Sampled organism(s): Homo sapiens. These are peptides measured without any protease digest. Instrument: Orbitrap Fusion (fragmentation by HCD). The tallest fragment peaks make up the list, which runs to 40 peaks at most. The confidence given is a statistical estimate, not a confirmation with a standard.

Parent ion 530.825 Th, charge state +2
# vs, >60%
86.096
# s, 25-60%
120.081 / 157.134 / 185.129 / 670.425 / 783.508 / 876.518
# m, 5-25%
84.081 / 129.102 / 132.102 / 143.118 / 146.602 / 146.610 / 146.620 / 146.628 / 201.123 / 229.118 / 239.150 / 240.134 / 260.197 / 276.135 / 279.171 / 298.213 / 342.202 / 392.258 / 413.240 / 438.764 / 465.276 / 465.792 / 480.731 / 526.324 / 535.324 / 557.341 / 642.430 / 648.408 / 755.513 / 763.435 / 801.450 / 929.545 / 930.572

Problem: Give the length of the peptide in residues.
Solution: Residue count: 9.

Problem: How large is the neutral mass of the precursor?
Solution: 1059.635 Da, found by subtracting 1.00728 from the m/z and multiplying the difference by 2.

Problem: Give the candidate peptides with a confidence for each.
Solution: LALFDIQKI 90%

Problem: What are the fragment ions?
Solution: 84.081 = Imm-K-NH3, 86.096 = Imm-L/I, 120.081 = Imm-F, 132.102 = y1, 157.134 = a2, 185.129 = b2, 201.123 = int. DI-CO, 229.118 = int. DI, 260.197 = y2, 298.213 = b3, 438.764 = y7²⁺, 465.276 = b8²⁺, 763.435 = y6, 801.450 = b7, 876.518 = y7, 929.545 = b8
Probable co-eluting peptide: RTISVILFL, 2+, precursor 531.34. Ions: 279.171 = y2, 557.341 = b5, 670.425 = b6, 783.508 = b7, 930.572 = b8